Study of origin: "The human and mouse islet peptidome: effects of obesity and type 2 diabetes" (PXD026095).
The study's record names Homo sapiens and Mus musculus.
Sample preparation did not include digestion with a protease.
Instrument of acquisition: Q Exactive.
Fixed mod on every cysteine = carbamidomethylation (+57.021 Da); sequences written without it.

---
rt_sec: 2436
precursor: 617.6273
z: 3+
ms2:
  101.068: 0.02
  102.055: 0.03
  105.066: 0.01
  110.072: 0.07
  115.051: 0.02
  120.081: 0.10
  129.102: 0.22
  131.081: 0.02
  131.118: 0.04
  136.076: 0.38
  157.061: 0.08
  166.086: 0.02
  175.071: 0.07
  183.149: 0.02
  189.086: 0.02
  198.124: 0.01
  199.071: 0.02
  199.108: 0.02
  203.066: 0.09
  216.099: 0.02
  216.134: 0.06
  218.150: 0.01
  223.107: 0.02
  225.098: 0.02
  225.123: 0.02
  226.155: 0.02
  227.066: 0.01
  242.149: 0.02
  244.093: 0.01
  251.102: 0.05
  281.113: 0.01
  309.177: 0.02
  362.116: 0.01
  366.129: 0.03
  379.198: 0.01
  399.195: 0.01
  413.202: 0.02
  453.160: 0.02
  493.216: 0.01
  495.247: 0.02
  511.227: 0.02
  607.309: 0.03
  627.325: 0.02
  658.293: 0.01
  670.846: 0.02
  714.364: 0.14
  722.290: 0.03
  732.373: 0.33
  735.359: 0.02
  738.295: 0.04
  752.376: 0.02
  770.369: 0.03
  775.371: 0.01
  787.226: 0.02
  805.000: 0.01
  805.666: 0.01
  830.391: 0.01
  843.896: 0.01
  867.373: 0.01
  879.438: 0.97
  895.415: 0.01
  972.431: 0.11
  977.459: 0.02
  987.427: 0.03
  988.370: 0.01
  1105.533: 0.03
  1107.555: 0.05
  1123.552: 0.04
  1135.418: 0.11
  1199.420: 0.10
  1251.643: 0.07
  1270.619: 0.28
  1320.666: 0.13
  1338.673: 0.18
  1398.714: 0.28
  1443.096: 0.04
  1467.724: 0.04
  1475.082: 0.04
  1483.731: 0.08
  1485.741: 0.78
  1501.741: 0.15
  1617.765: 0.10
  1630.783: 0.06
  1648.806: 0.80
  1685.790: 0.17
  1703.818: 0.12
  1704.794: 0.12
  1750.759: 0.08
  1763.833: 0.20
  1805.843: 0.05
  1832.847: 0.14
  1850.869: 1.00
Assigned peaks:
m/z 120.081: imm. F
m/z 136.076: imm. Y
m/z 166.086: y1
m/z 175.071: a2
m/z 198.124: int(SK-H2O)
m/z 203.066: b2
m/z 216.099: int(QD-CO)
m/z 216.134: int(SK)
m/z 223.107: int(YS-CO)
m/z 244.093: int(QD)
m/z 251.102: int(YS)
m/z 281.113: y2
m/z 366.129: b3
m/z 379.198: int(YSK)
m/z 453.160: b4
m/z 879.438: y7
m/z 972.431: b8
m/z 1107.555: y9
m/z 1270.619: y10
m/z 1398.714: y11
m/z 1467.724: y12-H2O
m/z 1485.741: y12
m/z 1630.783: y13-H2O
m/z 1648.806: y13
m/z 1685.790: b14
m/z 1763.833: y14
m/z 1850.869: prec
Leading candidate: SDYSKYLDSRRAQDF
Probability correct: 99%
Modifications: none
Calculated monoisotopic mass: 1849.8595 Da
Mass error: +0.3 ppm
Share of listed intensity explained: 64%
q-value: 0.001